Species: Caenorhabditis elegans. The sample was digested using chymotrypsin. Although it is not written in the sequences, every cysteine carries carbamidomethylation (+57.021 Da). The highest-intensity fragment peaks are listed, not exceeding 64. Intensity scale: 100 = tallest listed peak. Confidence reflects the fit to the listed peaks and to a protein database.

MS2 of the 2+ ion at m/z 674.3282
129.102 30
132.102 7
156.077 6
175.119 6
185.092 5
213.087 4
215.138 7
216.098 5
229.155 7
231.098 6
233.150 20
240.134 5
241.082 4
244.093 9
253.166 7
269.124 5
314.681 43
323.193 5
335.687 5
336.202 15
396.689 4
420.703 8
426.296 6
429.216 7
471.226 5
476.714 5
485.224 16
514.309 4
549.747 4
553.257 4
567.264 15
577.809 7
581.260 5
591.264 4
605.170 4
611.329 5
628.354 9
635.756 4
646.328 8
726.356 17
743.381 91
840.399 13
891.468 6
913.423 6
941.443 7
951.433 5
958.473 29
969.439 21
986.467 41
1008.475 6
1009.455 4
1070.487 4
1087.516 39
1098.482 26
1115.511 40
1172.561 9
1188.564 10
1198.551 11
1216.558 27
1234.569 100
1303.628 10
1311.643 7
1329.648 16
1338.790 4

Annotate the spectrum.
132.102,y1
233.150,y2
1234.569,y10
426.296,b3
628.354,b5
314.681,b5^2
743.381,b6
429.216,b7^2
986.467,b8
1115.511,b9
1216.558,b10
215.138,y2-18
253.166,b2-17
611.329,b5-17
726.356,b6-17
840.399,b7-17
420.703,b7-17^2
969.439,b8-17
485.224,b8-17^2
1098.482,b9-17
549.747,b9-17^2
1198.551,b10-18
958.473,a8
1087.516,a9
1188.564,a10
213.087,internal-ET-18
216.098,internal-NE-28
231.098,internal-ET
244.093,internal-NE

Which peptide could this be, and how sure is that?
IRRSDDNEETL, probability 99%